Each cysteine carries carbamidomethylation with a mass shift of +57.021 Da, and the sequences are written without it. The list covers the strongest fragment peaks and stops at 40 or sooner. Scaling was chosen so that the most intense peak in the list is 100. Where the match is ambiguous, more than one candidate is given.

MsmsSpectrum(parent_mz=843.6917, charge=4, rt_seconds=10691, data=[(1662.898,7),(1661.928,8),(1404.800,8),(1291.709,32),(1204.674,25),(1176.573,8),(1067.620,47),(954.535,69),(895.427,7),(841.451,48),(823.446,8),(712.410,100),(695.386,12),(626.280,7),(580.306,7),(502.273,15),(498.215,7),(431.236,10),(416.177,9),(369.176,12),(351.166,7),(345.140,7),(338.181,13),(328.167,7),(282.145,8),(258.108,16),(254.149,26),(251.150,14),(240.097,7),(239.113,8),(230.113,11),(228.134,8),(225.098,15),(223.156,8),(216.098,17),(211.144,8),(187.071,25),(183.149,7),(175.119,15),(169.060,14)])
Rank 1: EGISQEALHTQMLTAVQEISHLIEPLANAAR at M+1, 90%
Mods: none
Molecular formula: C145H240N42O48S
Theoretical neutral mass: 3369.7351 Da
Matched intensity: 90%
Backbone bonds with an ion: 11 of 30
Protein: Talin-1 (TLN1, Q9Y490)
Protein positions: 1691-1721
Protein's organism: Homo sapiens
Measured neutral mass: 3370.738 Da (M+1 peak)
Fragment annotation:
169.060	b2-18
175.119	y1
183.149	int. PL-28
187.071	b2
211.144	int. PL
216.098	int. SQ
223.156	int. LH-28
225.098	int. SH
228.134	int. VQ
230.113	int. TQ
239.113	int. HT
240.097	int. QE-18
251.150	int. LH
258.108	int. QE
282.145	b3-18
338.181	int. ISH
345.140	int. SQE
369.176	b4-18
416.177	int. SQEA
431.236	y4
498.215	b5-17
502.273	y5
626.280	b6-18
695.386	y7-17
712.410	y7
823.446	y8-18
841.451	y8
954.535	y9
1067.620	y10
1176.573	b11-18
1204.674	y11
1291.709	y12
1404.800	y13

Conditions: The sample under study is from Homo sapiens. Sample conditions: strain: HEK-293; material: cells. Protein cleavage by trypsin. The technique used to fragment the peptides was HCD.